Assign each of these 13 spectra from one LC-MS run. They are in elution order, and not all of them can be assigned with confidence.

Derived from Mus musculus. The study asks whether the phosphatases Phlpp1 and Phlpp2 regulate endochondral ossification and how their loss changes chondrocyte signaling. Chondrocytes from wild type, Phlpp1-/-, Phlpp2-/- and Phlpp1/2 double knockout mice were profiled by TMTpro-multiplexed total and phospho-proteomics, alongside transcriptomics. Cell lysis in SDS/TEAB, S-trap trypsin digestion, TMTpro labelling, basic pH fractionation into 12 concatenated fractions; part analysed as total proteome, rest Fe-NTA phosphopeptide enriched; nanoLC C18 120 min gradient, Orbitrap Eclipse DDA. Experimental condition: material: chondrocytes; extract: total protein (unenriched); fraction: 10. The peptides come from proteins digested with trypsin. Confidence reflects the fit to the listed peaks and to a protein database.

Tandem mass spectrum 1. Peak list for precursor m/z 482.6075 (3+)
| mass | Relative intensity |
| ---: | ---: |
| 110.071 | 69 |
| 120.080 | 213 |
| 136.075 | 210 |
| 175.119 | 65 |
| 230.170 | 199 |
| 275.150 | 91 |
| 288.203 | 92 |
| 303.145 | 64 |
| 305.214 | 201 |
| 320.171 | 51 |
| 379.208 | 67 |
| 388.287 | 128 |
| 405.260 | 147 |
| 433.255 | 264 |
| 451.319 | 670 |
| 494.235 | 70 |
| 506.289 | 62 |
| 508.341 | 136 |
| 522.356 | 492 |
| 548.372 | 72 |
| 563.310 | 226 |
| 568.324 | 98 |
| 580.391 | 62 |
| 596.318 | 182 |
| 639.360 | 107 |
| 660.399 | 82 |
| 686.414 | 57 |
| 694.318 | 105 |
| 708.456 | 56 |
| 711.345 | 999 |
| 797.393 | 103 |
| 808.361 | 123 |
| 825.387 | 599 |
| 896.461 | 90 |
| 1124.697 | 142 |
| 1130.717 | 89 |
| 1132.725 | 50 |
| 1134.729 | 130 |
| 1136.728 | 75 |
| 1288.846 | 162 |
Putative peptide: RYIYDNVAK[+304.2071] [high]
Interpreted peaks: y1 +K[+304.2071] 451.32, y2 +A 522.36, b2 +RY 320.17, b3 +I 433.26, b4 +Y 596.32, b5 +D 711.35, b6 +N 825.39, b2-NH3 303.15, b5-NH3 694.32, b6-NH3 808.36, a3 405.26, a4 568.32, a6 797.39, Imm-Y 136.08, tag ion 305.21

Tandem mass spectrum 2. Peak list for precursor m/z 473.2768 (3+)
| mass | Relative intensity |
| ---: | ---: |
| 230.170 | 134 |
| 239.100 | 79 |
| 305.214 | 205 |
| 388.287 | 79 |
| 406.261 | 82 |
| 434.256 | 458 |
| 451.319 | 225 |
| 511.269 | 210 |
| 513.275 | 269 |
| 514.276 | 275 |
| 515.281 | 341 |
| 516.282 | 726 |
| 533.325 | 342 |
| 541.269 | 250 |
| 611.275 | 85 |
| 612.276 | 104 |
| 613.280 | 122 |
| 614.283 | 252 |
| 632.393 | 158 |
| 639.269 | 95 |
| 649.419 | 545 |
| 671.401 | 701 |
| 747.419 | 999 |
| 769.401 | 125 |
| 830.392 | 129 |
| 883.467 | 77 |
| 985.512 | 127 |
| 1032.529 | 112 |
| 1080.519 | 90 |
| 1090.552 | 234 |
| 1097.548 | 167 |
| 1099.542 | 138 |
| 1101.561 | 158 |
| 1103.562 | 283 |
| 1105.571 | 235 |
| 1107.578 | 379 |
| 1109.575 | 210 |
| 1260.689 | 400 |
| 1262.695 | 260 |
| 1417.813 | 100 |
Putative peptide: [+304.2071]-EVVDPTK[+304.2071] + a sodium ion in place of a proton (+21.982 Da) (site open) [fairly high]
Interpreted peaks: y1 +K[+304.2071] 451.32, y3 +PT 649.42, b1 +[+304.2071]-E 434.26, b2 +V 533.33, b3 +V 632.39, b4 +D[+21.9819] 769.40, a1 406.26, parent 1417.81, tag ion 305.21

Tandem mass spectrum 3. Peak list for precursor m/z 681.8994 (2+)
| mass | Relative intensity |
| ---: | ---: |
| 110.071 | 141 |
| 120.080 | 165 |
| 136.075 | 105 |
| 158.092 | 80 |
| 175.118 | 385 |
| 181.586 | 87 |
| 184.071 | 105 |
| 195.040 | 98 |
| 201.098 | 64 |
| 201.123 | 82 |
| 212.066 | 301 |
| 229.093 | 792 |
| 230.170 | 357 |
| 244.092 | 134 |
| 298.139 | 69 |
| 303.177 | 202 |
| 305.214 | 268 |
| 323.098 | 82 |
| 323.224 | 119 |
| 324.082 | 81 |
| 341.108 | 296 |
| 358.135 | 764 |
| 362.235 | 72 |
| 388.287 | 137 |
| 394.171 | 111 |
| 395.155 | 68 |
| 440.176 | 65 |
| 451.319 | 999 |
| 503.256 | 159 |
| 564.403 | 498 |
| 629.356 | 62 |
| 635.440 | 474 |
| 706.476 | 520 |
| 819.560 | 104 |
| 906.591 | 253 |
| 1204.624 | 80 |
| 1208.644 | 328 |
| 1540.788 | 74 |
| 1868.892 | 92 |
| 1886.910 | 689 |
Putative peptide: NNEVSLAALK[+304.2071] [high]
Interpreted peaks: y1 +K[+304.2071] 451.32, y2 +L 564.40, y3 +A 635.44, y4 +A 706.48, y5 +L 819.56, y6 +S 906.59, b2 +NN 229.09, b3 +E 358.14, b2-NH3 212.07, b3-NH3 341.11, b4-NH3 440.18, a2 201.10, SL internal 201.12, NE internal 244.09, tag ion 305.21

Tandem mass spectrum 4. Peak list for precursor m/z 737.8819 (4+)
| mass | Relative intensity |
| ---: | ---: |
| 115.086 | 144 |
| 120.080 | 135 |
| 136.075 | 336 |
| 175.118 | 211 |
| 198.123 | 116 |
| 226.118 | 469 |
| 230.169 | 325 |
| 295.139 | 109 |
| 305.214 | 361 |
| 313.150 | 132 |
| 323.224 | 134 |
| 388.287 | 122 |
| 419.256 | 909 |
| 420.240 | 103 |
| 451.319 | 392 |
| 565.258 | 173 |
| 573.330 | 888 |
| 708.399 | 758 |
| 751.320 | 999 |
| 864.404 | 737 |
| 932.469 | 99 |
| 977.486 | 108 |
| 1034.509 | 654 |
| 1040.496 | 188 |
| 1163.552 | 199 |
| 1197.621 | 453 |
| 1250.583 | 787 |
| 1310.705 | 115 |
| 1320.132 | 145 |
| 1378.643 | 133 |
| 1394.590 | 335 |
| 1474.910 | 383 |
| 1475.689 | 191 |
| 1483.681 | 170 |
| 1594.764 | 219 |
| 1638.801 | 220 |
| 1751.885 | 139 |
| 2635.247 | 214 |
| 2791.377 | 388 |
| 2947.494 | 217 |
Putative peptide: [+304.2071]-DK[+304.2071]DDDLPQFTSAGESFNK[+304.2071] + a sodium ion in place of a proton (+21.982 Da) (site open) [low]
Interpreted peaks: y1 +K[+304.2071] 451.32, y12 1638.80, y13 +L 1751.89, b1 +[+304.2071]-D 420.24, b5 1197.62, b6 +L 1310.71, y5-H2O 932.47, Imm-F 120.08, tag ion 305.21

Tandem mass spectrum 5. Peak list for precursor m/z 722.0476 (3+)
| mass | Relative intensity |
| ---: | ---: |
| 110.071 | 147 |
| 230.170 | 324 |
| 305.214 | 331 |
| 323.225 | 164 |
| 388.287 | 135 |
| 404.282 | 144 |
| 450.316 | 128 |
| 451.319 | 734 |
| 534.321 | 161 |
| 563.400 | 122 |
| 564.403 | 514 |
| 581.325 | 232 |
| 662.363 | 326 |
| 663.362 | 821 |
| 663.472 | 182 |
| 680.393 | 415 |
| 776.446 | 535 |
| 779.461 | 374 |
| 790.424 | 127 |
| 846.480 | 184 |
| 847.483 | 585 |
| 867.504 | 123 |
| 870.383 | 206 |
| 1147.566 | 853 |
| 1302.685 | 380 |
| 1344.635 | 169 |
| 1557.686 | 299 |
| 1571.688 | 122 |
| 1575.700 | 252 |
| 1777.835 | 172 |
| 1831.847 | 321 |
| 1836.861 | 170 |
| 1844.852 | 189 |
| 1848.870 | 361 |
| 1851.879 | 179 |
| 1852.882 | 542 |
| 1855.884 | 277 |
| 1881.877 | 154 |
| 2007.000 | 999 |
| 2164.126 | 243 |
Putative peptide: [+304.2071]-VEEAEPEEFVVEK[+304.2071] and a sodium ion in place of a proton (+21.982 Da), position not fixed by the fragments [very low]
Interpreted peaks: y1 +K[+304.2071] 451.32, y8 1302.69, b1 +[+304.2071]-V 404.28, b3 +EE 662.36, parent 2164.13, tag ion 305.21

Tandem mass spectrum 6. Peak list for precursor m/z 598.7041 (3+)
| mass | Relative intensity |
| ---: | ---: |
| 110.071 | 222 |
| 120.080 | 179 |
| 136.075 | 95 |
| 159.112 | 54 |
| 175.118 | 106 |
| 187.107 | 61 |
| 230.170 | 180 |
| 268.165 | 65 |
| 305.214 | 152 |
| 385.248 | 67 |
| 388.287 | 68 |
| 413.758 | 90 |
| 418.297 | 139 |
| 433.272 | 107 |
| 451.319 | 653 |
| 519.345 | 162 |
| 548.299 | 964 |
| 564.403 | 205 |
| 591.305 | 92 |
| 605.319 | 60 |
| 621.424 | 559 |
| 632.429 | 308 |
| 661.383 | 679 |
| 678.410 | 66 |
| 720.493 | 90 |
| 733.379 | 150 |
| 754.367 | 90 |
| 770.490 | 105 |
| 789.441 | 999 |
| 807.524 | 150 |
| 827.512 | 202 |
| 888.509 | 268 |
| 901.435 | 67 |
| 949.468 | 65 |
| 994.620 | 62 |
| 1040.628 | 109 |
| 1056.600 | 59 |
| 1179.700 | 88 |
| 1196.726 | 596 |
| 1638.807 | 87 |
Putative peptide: [+304.2071]-GADIQVVSVGIK[+304.2071] [high]
Interpreted peaks: y1 +K[+304.2071] 451.32, y2 +I 564.40, y3 +G 621.42, y4 +V 720.49, y5 +S 807.52, b2 +[+304.2071]-GA 433.27, b3 +D 548.30, b4 +I 661.38, b5 +Q 789.44, b6 +V 888.51, b8-H2O 1056.60, VS-CO internal 159.11, VS internal 187.11, tag ion 305.21

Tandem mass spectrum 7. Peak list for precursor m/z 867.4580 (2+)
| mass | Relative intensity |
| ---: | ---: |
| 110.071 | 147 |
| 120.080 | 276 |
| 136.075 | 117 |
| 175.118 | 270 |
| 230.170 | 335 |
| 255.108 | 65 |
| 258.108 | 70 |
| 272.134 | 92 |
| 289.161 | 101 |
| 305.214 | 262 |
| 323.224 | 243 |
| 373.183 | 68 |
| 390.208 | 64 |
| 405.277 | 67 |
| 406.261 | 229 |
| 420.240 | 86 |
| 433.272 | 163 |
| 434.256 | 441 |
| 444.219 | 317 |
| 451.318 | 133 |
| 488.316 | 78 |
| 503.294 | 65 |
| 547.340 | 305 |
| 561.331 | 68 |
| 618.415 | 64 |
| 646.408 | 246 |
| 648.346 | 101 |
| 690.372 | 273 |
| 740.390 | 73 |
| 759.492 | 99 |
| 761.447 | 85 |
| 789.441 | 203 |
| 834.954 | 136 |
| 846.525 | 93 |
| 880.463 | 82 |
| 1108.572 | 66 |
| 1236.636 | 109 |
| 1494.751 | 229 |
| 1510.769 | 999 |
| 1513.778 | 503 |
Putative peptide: [+304.2071]-QQEVFM[+15.9949]FLTNR isolated at M+1 [high]
Interpreted peaks: y1 +R 175.12, y2 +N 289.16, y3 +T 390.21, y4 +L 503.29, b1 +[+304.2071]-Q 433.27, b2 +Q 561.33, b3 +E 690.37, b4 +V 789.44, y2-NH3 272.13, y3-NH3 373.18, y7-CH4SO 880.46, y9-CH4SO 1108.57, y10-CH4SO 1236.64, a1 405.28, a4 761.45, parent-CH4SO^2+ 834.95, Imm-F 120.08, tag ion 305.21

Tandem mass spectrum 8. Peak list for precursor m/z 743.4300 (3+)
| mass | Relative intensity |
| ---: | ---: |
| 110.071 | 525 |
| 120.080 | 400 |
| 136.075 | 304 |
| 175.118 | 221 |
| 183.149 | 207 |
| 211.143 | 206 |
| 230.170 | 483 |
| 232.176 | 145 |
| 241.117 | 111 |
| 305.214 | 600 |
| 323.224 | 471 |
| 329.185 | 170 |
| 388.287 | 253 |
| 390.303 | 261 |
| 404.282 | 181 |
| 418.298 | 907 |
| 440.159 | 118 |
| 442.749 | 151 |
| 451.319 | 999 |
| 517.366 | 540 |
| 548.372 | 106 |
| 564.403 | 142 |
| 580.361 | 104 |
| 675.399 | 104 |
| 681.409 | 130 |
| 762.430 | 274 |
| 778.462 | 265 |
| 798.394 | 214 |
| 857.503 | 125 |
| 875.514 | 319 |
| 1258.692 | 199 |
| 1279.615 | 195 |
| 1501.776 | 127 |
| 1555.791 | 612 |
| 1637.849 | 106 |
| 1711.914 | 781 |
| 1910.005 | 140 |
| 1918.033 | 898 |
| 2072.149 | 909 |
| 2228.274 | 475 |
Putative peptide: [+304.2071]-LVPINEGGTTELLNK[+304.2071], carrying a sodium ion in place of a proton (+21.982 Da) at an undetermined site [low]
Interpreted peaks: y1 +K[+304.2071] 451.32, y9 1258.69, y11 +NE 1501.78, y13 +PI 1711.91, b1 +[+304.2071]-L 418.30, b2 +V 517.37, a1 390.30, parent 2228.27, tag ion 305.21

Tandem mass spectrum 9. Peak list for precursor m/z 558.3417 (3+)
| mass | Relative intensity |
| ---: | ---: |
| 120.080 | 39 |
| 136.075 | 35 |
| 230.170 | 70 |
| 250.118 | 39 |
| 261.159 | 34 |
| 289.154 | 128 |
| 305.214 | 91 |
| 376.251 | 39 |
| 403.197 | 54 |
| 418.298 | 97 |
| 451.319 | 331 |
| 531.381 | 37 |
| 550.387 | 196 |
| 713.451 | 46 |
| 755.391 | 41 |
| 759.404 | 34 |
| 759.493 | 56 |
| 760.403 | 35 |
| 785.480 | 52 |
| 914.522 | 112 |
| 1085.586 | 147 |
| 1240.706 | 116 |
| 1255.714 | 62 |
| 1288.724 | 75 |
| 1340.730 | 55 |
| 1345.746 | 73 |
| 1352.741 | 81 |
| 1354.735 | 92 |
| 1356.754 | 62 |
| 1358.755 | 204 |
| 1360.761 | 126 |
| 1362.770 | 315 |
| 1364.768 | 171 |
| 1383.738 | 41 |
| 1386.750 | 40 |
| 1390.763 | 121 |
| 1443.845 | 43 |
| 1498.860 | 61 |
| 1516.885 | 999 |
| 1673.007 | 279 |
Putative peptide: [+304.2071]-LLIDEAIQK[+304.2071] plus a sodium ion in place of a proton (+21.982 Da), site not determined [low]
Interpreted peaks: y1 +K[+304.2071] 451.32, y5 914.52, y8 +LID 1255.71, b1 +[+304.2071]-L 418.30, b2 +L 531.38, b4 +ID 759.49, parent 1673.01, tag ion 305.21

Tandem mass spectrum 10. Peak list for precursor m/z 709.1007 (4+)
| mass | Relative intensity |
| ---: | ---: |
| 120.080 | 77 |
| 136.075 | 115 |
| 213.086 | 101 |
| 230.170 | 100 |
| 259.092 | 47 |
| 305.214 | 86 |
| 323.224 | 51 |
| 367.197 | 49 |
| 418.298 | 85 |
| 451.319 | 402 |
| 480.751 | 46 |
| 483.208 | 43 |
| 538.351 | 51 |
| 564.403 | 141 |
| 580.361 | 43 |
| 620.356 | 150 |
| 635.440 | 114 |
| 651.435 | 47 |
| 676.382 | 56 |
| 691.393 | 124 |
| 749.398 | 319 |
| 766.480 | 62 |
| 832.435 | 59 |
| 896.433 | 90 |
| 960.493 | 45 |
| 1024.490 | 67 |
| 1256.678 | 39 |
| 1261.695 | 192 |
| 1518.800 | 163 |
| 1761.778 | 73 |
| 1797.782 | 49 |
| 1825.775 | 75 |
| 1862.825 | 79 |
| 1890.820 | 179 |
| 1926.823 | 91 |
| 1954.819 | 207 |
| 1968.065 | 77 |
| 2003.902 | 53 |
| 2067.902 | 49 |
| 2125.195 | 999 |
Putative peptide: [+304.2071]-SDLEM[+15.9949]QYETLQEELMALK[+304.2071] with a calcium ion in place of two protons (+37.947 Da) (unlocalised) [fairly high]
Interpreted peaks: y1 +K[+304.2071] 451.32, y2 +L 564.40, y3 +A 635.44, y4 +M 766.48, b3 +[+304.2071]-SDL 620.36, b4 +E 749.40, b5 +M[+15.9949] 896.43, b6 +Q 1024.49, b12 1825.78, b13 +E 1954.82, b14 +L 2067.90, b5-CH4SO 832.44, b6-CH4SO 960.49, b12-CH4SO 1761.78, b13-CH4SO 1890.82, b14-CH4SO 2003.90, a12 1797.78, a13 1926.82, Imm-Y 136.08, tag ion 305.21

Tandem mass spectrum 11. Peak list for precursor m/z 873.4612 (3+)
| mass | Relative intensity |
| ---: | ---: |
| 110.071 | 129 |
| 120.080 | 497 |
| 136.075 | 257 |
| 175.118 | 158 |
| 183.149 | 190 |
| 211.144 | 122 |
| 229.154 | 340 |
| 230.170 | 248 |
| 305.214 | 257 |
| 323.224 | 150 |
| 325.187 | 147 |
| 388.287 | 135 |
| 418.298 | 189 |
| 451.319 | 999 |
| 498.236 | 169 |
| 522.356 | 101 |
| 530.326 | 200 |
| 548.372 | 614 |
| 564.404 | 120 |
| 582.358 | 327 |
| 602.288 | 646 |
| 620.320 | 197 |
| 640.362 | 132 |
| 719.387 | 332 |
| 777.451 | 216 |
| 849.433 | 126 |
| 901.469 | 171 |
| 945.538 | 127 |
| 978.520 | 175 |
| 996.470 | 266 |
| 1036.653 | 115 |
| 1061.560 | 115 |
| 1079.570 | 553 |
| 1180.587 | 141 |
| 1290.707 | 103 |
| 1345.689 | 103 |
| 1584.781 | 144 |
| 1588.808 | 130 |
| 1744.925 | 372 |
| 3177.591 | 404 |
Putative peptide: [+304.2071]-EDAVEM[+15.9949]LASYGLAYSLMK[+304.2071] isolated at M+3 [fairly high]
Interpreted peaks: y1 +K[+304.2071] 451.32, y2 +M 582.36, y5 +YSL 945.54, b3 +[+304.2071]-EDA 620.32, b4 +V 719.39, Imm-Y 136.08, tag ion 305.21

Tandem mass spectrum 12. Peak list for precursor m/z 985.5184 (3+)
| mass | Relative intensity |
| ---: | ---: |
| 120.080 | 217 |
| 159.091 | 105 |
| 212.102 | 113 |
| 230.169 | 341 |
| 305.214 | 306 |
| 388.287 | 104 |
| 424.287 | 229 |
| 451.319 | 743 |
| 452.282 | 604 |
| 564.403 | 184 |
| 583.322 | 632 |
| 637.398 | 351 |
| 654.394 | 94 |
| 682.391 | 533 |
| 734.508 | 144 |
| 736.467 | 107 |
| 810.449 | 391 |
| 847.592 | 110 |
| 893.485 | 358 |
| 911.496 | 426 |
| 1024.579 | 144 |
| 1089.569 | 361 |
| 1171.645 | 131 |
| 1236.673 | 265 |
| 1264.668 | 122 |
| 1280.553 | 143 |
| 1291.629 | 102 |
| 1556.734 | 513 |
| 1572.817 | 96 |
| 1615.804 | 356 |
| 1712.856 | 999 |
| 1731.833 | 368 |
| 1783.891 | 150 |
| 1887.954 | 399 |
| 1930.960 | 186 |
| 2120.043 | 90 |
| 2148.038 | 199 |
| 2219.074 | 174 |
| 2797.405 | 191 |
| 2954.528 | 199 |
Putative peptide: [+304.2071]-FMVQTIFAPPNISDMEAVWK[+304.2071] plus a sodium ion in place of a proton (+21.982 Da), site not determined [fairly high]
Interpreted peaks: y1 +K[+304.2071] 451.32, y2 +W 637.40, y3 +V 736.47, y6 +ME[+21.9819]A 1089.57, y8 +SD 1291.63, y11 +PNI 1615.80, y12 +P 1712.86, y13 +A 1783.89, y14 +F 1930.96, b1 +[+304.2071]-F 452.28, b2 +M 583.32, b3 +V 682.39, b4 +Q 810.45, b5 +T 911.50, b6 +I 1024.58, b7 +F 1171.65, b16 2148.04, b17 +A 2219.07, b5-H2O 893.49, a1 424.29, a3 654.39, a16 2120.04, parent 2954.53, PN internal 212.10, Imm-F 120.08, Imm-W 159.09, tag ion 305.21

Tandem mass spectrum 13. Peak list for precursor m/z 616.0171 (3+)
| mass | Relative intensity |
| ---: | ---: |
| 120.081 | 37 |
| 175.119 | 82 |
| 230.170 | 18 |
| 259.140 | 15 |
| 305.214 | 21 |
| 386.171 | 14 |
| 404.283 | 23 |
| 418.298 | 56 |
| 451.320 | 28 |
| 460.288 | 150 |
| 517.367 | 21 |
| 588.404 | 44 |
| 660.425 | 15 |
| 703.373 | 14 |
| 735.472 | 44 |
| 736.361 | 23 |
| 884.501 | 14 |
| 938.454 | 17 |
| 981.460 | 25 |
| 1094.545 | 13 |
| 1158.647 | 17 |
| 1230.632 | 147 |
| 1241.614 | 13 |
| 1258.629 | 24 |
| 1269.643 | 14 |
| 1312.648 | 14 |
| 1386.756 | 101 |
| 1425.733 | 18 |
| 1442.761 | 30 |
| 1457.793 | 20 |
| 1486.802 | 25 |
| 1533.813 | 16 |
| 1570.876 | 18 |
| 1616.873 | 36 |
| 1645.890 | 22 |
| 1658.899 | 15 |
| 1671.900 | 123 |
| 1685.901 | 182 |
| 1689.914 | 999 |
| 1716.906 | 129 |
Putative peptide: [+304.2071]-VLAFLSSVAGDALTR with a sodium ion in place of a proton (+21.982 Da); the site is not settled [fairly high]
Interpreted peaks: y1 +R 175.12, y4 +ALT 460.29, y12 1258.63, y14 +LA 1442.76, b1 +[+304.2071]-V 404.28, b2 +L 517.37, b3 +A 588.40, b4 +F 735.47, b11 1386.76, b12 +A 1457.79, b13 +L 1570.88, y2-NH3 259.14, y10-NH3 981.46, y11-NH3 1094.55, y12-NH3 1241.61, y13-NH3 1312.65, y14-NH3 1425.73, Imm-F 120.08, tag ion 305.21